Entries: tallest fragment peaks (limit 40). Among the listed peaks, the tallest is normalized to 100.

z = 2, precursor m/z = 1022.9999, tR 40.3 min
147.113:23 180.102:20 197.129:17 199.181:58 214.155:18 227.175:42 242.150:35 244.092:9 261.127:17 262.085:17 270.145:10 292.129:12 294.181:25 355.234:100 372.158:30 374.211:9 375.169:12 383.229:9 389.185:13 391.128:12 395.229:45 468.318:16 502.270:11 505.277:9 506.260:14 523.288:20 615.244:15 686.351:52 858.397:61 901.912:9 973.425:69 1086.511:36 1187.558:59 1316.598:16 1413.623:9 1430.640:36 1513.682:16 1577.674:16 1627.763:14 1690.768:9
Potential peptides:
- LLQLM(ox)NETIDGDYQTFK - secure, 99%
Modifications: oxidation on M5; Elemental formula: C90H141N21O31S; Precursor mass error: +1.4 ppm; Explained intensity: 87%; Bond coverage: 14 of 16; Source protein: Pyruvate dehydrogenase E1 component (aceE, B6ELF6); Species: Aliivibrio salmonicida
Peak annotations:
y1+ 147.113
a2+ 199.181
internal LQ-CO 214.155
b2+ 227.175
internal LQ 242.150
internal NE 244.092
internal LM(ox) 261.127
internal M(ox)N 262.085
internal YQ 292.129
y2+ 294.181
b3+ 355.234
internal LM(ox)N 375.169
internal QLM(ox) 389.185
internal M(ox)NE 391.128
y3+ 395.229
b4+ 468.318
internal LQLM(ox) 502.270
y4-H2O+ 505.277
y4-NH3+ 506.260
y4+ 523.288
y5+ 686.351
y7+ 858.397
y8+ 973.425
y9+ 1086.511
y10+ 1187.558
y11+ 1316.598
y12-NH3+ 1413.623
y12+ 1430.640
y13-CH4SO+ 1513.682
y13+ 1577.674
y14+ 1690.768

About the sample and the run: The biological material was derived from Aliivibrio salmonicida LFI1238. The sample: strain: LFI1238; medium: minimal medium with 1% beta-chitin as sole carbon source; time: mid-exponential phase. Digestion of the proteins employed trypsin. Note that the data were acquired on Q Exactive with HCD fragmentation.